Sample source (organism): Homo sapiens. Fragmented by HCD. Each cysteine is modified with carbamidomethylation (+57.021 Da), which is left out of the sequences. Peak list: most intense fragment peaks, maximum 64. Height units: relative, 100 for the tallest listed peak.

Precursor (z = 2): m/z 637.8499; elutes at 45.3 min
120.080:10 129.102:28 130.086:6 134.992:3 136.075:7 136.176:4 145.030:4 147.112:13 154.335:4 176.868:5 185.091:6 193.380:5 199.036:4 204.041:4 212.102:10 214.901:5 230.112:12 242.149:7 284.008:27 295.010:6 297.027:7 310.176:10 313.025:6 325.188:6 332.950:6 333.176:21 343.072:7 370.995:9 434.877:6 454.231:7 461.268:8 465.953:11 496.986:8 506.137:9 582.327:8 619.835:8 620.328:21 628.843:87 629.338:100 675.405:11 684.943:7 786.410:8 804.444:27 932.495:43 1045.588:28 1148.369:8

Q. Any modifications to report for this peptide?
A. Nope.

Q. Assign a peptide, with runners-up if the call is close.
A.
1. QTLQETLKGEK: near certain, 99%

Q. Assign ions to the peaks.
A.
m/z 129.102: y1-H2O
m/z 130.086: y1-NH3
m/z 147.112: y1
m/z 212.102: b2-H2O
m/z 230.112: b2
m/z 242.149: internal-LQ
m/z 325.188: b3-H2O
m/z 333.176: y3
m/z 454.231: b4-NH3
m/z 461.268: y4
m/z 628.843: precursor-H2O^2
m/z 629.338: precursor-NH3^2
m/z 675.405: y6
m/z 804.444: y7
m/z 932.495: y8
m/z 1045.588: y9

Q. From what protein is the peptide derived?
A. Endonuclease/exonuclease/phosphatase family domain-containing protein 1 (EEPD1, Q7L9B9), residues 431 to 441.

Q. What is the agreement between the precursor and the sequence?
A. The expected m/z is 637.8512, making the error -2.0 ppm.